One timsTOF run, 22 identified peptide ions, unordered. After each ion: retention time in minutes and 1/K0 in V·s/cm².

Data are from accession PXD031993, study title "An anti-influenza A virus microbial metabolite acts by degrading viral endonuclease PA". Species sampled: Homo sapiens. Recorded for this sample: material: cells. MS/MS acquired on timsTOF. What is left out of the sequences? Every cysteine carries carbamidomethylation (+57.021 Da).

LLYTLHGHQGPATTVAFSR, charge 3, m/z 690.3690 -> 1/K0 0.932, RT 39.9 min
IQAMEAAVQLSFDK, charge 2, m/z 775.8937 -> 1/K0 1.051, RT 62.0 min
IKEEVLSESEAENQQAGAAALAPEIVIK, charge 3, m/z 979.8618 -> 1/K0 1.212, RT 60.8 min
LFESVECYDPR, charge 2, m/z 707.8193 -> 1/K0 1.009, RT 45.4 min
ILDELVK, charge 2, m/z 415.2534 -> 1/K0 0.786, RT 39.2 min
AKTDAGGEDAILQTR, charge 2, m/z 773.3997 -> 1/K0 1.027, RT 21.5 min
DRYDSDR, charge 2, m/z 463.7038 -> 1/K0 0.805, RT 6.7 min
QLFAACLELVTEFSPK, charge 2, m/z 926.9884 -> 1/K0 1.164, RT 85.8 min
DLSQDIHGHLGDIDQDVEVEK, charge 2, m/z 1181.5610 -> 1/K0 1.256, RT 51.7 min
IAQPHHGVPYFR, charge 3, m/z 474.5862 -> 1/K0 0.839, RT 22.0 min
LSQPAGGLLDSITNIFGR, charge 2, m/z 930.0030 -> 1/K0 1.169, RT 88.5 min
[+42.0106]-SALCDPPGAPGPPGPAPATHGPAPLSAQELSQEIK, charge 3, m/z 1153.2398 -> 1/K0 1.130, RT 68.2 min
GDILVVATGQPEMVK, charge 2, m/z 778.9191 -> 1/K0 1.099, RT 55.5 min
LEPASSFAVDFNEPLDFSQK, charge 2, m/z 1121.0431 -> 1/K0 1.262, RT 78.7 min
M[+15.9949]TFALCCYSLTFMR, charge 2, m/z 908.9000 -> 1/K0 1.113, RT 78.4 min
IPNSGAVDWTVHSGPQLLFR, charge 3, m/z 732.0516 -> 1/K0 0.897, RT 69.0 min
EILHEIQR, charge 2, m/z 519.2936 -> 1/K0 0.861, RT 19.2 min
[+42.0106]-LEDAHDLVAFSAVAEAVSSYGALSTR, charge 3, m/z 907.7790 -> 1/K0 1.007, RT 79.8 min
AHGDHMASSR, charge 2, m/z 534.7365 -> 1/K0 0.853, RT 2.1 min
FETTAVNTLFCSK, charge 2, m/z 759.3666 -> 1/K0 1.030, RT 56.9 min
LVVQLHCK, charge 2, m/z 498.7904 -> 1/K0 0.875, RT 19.9 min
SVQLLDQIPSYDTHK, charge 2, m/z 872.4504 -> 1/K0 1.128, RT 50.7 min